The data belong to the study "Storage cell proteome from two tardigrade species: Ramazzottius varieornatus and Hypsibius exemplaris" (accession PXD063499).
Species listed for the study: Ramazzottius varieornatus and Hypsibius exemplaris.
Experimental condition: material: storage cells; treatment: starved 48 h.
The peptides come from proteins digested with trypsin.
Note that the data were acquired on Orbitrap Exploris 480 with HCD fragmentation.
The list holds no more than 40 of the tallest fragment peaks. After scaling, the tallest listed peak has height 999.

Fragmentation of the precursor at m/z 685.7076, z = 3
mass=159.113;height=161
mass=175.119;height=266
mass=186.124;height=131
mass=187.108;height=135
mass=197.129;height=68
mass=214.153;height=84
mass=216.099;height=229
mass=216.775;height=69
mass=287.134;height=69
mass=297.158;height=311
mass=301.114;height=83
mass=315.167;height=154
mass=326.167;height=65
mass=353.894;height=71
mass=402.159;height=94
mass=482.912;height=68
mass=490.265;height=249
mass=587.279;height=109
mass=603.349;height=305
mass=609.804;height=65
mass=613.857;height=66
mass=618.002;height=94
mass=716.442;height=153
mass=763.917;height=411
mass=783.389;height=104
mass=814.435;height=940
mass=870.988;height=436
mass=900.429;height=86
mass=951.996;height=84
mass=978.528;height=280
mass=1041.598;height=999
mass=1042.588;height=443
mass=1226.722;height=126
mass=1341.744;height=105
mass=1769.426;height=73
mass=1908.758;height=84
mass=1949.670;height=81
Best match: VSQITGQDGKPDLLLSLDR
Confidence: 0.99
Mods: none
Formula: C88H151N25O31
Monoisotopic mass: 2054.1008 Da
Precursor error: +0.1 ppm
Matched intensity: 76%
Backbone bonds with an ion: 12 of 18
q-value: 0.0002
Protein: Dipeptidyl peptidase 3 (RvY_08855-1, A0A1D1V7A5)
Residues: 655-673
Peak identities:
y1: 175.119
y4: 490.265
y5: 603.349
y6: 716.442
y9: 1041.598
y11: 1226.722
y11++: 613.857
y12: 1341.744
y14++: 763.917
y15++: 814.435
y16++: 870.988
y18++: 978.528
b2: 187.108
b3: 315.167
b3-H2O: 297.158
a2: 159.113
internal-GK: 186.124
internal-SQ: 216.099
internal-TGQ: 287.134
internal-GQD: 301.114